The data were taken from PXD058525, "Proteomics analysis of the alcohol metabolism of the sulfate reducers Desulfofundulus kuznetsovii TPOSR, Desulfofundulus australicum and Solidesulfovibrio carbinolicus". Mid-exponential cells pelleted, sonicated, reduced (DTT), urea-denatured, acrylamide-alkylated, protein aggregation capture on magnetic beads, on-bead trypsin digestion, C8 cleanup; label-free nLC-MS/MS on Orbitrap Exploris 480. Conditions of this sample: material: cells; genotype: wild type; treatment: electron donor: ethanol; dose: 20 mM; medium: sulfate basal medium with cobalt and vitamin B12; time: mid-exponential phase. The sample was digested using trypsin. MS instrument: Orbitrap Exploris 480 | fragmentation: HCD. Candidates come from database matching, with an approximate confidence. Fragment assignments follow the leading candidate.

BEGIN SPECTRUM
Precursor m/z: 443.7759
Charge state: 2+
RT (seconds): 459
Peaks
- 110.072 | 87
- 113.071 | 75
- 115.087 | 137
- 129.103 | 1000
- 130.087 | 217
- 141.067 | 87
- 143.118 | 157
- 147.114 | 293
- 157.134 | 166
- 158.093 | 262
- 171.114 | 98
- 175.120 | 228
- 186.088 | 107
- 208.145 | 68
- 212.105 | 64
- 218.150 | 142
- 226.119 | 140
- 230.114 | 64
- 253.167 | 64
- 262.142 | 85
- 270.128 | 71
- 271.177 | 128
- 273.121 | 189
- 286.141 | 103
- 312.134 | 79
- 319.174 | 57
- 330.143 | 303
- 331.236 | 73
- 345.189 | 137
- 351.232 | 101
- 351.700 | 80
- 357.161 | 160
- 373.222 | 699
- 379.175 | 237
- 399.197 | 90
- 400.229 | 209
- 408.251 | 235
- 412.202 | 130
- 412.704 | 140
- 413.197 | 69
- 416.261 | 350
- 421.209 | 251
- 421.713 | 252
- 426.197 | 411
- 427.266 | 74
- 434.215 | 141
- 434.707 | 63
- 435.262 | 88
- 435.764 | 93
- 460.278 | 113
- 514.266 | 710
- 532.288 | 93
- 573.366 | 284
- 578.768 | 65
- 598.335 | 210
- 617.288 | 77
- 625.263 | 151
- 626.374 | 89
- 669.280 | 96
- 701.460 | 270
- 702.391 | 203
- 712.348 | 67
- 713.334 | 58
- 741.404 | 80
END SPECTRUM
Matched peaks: 147.114 -> y1 | 218.150 -> y2 | 331.236 -> y3 | 460.278 -> y4 | 573.366 -> y5 | 701.460 -> y6 | 351.232 -> y6^2+ | 408.251 -> y7^2+ | 186.088 -> b2 | 427.266 -> b4 | 129.103 -> y1-H2O | 130.087 -> y1-NH3 | 158.093 -> a2 | 435.262 -> parent-NH3^2+ | 435.764 -> parent-NH3^2+ isotope
Plausible peptides:
#1 ANKIEIAK | 0.99
Monoisotopic mass: 885.5284 Da; Error: +10.0 ppm; Matched intensity: 30%; Bonds covered: 7 of 7; From protein: Large ribosomal subunit protein uL23 (rplW, A0A4P6HMM8); Location: 34-41; Neutral mass: 885.537 Da; Order taken from the database: none